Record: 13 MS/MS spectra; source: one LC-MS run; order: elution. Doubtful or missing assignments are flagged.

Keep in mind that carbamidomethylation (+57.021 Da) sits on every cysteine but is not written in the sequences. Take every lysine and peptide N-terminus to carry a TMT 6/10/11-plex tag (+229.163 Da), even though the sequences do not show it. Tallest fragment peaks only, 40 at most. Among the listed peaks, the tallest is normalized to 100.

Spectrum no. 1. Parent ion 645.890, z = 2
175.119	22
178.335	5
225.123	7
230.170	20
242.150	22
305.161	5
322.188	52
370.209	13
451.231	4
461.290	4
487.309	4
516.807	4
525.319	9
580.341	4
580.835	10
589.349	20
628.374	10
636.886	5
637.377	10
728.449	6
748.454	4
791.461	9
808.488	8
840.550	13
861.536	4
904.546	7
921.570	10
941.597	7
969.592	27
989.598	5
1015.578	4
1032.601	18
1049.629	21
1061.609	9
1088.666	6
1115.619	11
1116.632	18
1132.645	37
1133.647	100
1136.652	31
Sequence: EIRVLEFR
Chance of being right: 35%
Fragment annotation:
175.12  y1+
230.17  intact tag
305.16  y2-NH3+
322.19  y2+
451.23  y3+
636.89  prec-H2O++
637.38  prec-NH3++
840.55  b5+
941.60  a6+
969.59  b6+

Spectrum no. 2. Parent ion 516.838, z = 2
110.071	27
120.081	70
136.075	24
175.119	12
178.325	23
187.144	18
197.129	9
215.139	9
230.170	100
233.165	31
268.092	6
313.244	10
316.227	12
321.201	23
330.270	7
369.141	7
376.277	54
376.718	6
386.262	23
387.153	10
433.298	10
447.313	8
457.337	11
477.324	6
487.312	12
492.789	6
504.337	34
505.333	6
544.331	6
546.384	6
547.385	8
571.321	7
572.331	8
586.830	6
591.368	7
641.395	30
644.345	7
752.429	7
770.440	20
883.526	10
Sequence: no peptide assigned

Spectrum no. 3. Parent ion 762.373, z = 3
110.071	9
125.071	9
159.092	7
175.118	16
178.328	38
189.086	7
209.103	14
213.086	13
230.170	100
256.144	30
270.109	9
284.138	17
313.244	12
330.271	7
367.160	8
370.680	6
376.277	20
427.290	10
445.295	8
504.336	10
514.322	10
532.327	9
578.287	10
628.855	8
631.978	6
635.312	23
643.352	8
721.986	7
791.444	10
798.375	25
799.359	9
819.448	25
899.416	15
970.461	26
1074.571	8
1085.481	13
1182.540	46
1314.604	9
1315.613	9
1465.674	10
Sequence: not identified

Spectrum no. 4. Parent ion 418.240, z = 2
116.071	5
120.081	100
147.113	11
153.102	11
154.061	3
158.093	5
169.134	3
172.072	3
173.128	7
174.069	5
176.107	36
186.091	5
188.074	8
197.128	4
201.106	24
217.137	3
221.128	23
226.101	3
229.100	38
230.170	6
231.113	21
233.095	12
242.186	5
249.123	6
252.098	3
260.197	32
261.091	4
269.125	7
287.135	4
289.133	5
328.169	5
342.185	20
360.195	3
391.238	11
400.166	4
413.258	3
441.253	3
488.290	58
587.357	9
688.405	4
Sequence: unassigned

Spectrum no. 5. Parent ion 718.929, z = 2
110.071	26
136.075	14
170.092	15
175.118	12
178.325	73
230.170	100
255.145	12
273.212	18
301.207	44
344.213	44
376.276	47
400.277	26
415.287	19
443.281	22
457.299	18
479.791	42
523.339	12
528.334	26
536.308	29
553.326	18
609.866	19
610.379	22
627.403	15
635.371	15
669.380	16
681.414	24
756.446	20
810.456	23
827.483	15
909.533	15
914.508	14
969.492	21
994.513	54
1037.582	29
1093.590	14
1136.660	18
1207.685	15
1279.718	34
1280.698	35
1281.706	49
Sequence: AVVESQAFK
Chance of being right: 35%
Not ruled out: AVVEQSAFK, probability 10%
Two adjacent residues could be the other way round.
Fragment annotation, assuming the first:
230.17  intact tag
273.21  a1+
301.21  b1+
376.28  y1+
400.28  b2+
523.34  y2+
610.38  b4-H2O+
914.51  b7+
1037.58  y7+
1136.66  y8+

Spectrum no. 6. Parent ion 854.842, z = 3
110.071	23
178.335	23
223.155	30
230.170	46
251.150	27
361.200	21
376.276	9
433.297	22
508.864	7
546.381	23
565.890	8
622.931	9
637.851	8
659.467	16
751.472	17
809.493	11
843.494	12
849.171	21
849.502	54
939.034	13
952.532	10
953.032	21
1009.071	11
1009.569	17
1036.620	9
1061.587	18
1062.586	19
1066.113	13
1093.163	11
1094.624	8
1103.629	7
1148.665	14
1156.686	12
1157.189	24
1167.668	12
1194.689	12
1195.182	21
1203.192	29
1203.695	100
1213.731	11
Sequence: not identified

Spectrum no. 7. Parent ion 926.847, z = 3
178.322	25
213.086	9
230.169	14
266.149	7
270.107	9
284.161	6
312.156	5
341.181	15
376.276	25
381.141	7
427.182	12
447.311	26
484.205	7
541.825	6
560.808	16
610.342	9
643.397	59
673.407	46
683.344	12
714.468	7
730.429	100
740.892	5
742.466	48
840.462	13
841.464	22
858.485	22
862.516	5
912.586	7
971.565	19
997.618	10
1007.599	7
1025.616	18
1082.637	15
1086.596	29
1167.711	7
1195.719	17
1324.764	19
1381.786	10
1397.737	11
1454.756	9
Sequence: no confident match

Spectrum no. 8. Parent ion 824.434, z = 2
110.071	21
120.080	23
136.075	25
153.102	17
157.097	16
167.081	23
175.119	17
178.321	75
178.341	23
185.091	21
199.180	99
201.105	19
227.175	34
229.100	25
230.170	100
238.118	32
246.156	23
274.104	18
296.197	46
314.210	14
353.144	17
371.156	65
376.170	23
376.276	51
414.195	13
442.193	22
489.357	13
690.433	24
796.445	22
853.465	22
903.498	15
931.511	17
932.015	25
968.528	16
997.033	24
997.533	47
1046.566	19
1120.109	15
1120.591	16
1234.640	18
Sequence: none found

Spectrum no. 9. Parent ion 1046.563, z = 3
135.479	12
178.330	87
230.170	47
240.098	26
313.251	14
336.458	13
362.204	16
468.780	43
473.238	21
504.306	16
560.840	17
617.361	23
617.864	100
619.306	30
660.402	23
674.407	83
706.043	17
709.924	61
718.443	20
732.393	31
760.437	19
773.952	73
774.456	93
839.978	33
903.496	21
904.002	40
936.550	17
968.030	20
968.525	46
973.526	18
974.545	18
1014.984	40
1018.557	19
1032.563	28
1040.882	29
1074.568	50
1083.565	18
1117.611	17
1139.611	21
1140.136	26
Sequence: no confident match

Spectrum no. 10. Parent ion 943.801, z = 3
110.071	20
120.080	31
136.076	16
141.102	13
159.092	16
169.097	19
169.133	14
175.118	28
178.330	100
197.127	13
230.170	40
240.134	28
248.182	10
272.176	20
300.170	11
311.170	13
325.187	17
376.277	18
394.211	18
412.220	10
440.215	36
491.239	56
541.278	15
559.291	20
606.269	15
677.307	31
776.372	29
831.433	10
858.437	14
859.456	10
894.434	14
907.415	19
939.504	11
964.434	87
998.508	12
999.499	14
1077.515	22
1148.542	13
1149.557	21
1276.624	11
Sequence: unidentified

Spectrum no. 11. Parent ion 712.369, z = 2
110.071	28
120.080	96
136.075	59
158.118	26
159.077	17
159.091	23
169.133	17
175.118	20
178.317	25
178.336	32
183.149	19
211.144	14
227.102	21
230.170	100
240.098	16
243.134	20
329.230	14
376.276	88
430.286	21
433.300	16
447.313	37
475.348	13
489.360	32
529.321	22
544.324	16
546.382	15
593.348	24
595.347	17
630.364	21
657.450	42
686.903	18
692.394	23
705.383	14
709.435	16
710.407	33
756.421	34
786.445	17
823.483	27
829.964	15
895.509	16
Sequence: none found

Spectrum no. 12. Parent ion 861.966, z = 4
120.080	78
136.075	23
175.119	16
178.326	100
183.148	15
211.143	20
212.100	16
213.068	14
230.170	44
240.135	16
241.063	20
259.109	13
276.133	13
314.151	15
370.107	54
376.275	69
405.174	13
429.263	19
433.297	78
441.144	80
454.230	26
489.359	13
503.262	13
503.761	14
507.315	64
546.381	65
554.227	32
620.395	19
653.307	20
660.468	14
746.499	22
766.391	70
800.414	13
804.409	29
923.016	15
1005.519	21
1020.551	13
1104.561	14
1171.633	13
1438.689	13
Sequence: unidentified

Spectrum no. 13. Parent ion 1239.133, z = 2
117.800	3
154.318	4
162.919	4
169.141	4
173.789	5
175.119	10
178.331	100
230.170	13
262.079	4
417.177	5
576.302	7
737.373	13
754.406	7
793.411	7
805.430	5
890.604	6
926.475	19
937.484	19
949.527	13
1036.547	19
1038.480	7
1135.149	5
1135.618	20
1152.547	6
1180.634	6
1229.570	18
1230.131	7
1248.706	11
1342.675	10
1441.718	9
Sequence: no confident match

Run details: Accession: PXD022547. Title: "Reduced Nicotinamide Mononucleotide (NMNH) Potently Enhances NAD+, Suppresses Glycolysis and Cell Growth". In terms of species, the sample is from Homo sapiens. Experimental condition: material: cultured cells. The protease used was trypsin. Run on Orbitrap Fusion Lumos, fragmented with HCD.